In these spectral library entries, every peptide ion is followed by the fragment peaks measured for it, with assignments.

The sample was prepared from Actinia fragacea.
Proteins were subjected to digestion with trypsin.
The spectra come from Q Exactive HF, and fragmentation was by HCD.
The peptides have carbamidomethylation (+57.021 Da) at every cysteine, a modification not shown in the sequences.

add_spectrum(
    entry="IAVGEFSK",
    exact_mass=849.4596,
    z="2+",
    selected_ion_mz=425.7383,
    mass=np.array([101.07, 102.06, 110.07, 120.08, 129.10, 130.09, 136.08, 143.12, 145.10, 147.11, 156.08, 157.13, 159.09, 171.08, 173.09, 175.12, 177.10, 183.11, 185.13, 185.17, 189.09, 201.12, 217.08, 233.17, 234.15, 235.12, 274.19, 286.14, 303.15, 334.14, 381.15, 381.21, 506.31, 515.22, 567.28, 635.35, 637.33, 666.35, 737.38, 750.38]),
    ab=np.array([14, 15, 37, 93, 54, 24, 73, 17, 33, 40, 34, 100, 17, 13, 16, 28, 13, 13, 75, 15, 12, 32, 15, 13, 40, 13, 13, 20, 17, 13, 20, 44, 14, 14, 67, 25, 14, 99, 98, 13]),
    label=["", "imm(E)", "", "imm(F)", "y1-H2O", "y1-NH3", "", "", "", "y1", "", "a2", "", "", "", "", "", "", "b2", "", "", "", "", "", "y2", "", "", "int. VGE", "", "int. GEF", "", "y3", "", "", "y5", "", "", "y6", "y7", ""]
)
Confidence: almost certain

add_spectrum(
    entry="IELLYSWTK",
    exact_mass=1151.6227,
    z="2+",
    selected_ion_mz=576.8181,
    mass=np.array([101.07, 102.05, 104.05, 110.07, 120.08, 129.10, 130.09, 136.08, 143.12, 147.11, 159.09, 169.10, 171.11, 173.13, 175.12, 199.18, 201.12, 215.14, 227.17, 229.12, 235.11, 243.13, 248.16, 251.10, 263.14, 265.12, 279.13, 293.11, 296.19, 303.79, 329.15, 355.07, 356.22, 434.24, 521.27, 662.39, 684.33, 797.41, 910.50, 1039.54]),
    ab=np.array([8, 17, 8, 18, 62, 33, 11, 43, 7, 22, 16, 8, 10, 10, 15, 17, 19, 87, 13, 8, 7, 100, 20, 7, 18, 14, 8, 10, 11, 8, 7, 9, 16, 16, 26, 10, 44, 37, 56, 19]),
    label=["", "imm(E)", "", "", "", "y1-H2O", "y1-NH3", "imm(Y)", "", "y1", "imm(W)", "", "", "", "", "int. LL-CO", "", "a2", "int. LL", "", "", "b2", "y2", "int. YS", "", "", "", "", "", "", "", "", "b3", "y3", "y4", "", "y5", "y6", "y7", "y8"]
)
Confidence: almost certain